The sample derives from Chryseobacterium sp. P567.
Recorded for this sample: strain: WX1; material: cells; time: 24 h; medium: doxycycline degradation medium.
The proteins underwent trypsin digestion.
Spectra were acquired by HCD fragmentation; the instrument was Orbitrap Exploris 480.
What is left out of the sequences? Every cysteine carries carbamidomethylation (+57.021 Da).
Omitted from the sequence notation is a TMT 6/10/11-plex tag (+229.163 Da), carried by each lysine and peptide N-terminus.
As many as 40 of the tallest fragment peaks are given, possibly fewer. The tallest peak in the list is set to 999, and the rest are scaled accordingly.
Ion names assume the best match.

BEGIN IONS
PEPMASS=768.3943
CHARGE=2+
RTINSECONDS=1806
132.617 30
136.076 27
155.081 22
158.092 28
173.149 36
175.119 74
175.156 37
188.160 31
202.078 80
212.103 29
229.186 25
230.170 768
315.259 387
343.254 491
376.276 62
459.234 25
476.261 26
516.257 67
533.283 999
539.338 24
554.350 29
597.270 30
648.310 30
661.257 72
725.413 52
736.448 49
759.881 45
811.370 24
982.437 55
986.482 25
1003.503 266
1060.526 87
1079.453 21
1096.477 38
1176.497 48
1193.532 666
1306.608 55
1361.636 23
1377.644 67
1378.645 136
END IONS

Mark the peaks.
y1 +R: 175.119
y4 +PFG: 476.261
y5 +G: 533.283
y6 +D: 648.310
y7 +Y: 811.370
y9 +GN: 982.437
y10 +N: 1096.477
y11 +P: 1193.532
y11²⁺: 597.270
b1 +L: 343.254
b3 +PN: 554.350
b5 +GN: 725.413
b7 +YD: 1003.503
b8 +G: 1060.526
y1-NH3: 158.092
y4-NH3: 459.234
y5-NH3: 516.257
y10-NH3: 1079.453
y11-NH3: 1176.497
b7-NH3: 986.482
a1: 315.259
prec-NH3²⁺: 759.881
internal GP: 155.081
internal PN: 212.103
internal PNGNYD: 661.257
Y immonium: 136.076
cleaved tag: 230.170

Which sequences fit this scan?
LPNGNYDGPFGR
Reliability: 99%
Alternative assignments: none found